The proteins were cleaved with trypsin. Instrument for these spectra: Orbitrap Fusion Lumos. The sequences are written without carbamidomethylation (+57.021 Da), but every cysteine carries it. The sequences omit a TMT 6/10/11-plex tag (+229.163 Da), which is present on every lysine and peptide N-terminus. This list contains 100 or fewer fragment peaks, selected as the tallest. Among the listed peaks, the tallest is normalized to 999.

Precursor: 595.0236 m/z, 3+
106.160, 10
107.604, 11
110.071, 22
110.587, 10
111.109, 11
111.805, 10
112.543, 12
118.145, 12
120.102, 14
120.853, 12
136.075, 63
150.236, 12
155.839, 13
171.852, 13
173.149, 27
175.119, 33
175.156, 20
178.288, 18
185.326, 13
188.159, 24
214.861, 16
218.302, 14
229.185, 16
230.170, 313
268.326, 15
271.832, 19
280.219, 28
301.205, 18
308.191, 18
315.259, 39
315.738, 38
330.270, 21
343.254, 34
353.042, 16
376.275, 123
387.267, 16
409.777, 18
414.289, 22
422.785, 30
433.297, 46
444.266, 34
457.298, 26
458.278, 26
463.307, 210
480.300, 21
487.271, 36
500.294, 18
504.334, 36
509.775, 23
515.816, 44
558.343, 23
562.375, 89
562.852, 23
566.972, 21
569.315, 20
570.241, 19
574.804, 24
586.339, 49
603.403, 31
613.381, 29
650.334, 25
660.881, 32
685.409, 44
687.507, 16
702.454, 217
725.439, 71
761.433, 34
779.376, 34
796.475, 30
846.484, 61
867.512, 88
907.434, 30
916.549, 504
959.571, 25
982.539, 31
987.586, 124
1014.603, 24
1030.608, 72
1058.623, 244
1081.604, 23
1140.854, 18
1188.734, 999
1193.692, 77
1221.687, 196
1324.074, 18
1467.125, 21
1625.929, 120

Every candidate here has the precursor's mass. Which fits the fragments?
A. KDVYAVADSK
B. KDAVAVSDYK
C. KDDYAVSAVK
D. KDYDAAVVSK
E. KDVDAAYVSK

Candidate E, KDVDAAYVSK. The number of matched b and y ions is 6 for A, 3 for B, 3 for C, 7 for D and 14 for E.

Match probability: 0.99
Fragment ions: 136.075 -> Imm-Y, 230.170 -> tag ion, 376.275 -> y1, 463.307 -> y2, 562.375 -> y3, 660.881 -> b8²⁺, 702.454 -> b2, 725.439 -> y4, 796.475 -> y5, 867.512 -> y6, 916.549 -> b4, 982.539 -> y7, 987.586 -> b5, 1058.623 -> b6, 1081.604 -> y8, 1193.692 -> a7, 1221.687 -> b7